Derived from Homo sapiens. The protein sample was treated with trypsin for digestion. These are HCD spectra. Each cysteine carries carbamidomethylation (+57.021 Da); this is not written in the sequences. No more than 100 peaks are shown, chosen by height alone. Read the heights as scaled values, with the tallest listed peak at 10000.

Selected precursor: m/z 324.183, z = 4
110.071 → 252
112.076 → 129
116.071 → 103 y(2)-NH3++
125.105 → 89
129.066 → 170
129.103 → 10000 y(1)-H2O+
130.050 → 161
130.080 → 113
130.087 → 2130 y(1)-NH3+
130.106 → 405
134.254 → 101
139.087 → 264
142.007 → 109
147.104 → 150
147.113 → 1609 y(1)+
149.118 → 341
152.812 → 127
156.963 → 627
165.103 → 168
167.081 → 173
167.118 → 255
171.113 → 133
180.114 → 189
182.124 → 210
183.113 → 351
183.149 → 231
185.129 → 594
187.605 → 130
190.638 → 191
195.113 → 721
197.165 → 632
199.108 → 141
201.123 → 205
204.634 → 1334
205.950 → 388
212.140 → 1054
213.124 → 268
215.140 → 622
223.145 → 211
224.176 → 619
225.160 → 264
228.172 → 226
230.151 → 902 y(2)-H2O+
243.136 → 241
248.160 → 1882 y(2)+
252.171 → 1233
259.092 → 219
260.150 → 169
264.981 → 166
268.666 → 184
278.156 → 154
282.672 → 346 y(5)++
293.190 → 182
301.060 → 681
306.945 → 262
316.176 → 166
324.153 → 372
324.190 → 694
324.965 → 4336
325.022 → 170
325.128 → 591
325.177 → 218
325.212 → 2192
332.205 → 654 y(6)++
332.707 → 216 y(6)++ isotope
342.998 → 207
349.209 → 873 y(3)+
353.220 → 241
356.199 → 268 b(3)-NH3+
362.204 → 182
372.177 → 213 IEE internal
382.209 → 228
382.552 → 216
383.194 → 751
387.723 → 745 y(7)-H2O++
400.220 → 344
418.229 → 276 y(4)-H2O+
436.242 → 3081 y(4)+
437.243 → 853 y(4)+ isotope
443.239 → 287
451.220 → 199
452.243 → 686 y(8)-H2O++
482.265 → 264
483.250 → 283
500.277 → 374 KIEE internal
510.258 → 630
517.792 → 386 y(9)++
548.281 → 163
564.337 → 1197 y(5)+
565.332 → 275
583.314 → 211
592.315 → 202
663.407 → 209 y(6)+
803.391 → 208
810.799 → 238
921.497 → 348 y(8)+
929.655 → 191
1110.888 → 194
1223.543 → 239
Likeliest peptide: MKIEEVKSTTK
Confidence: secure, 99%
Other possibilities: nothing close
Modified residues: none; Elemental formula: C55H100N14O19S; Backbone bonds with an ion: 8 of 10; Order not shown by the fragments: M1-K2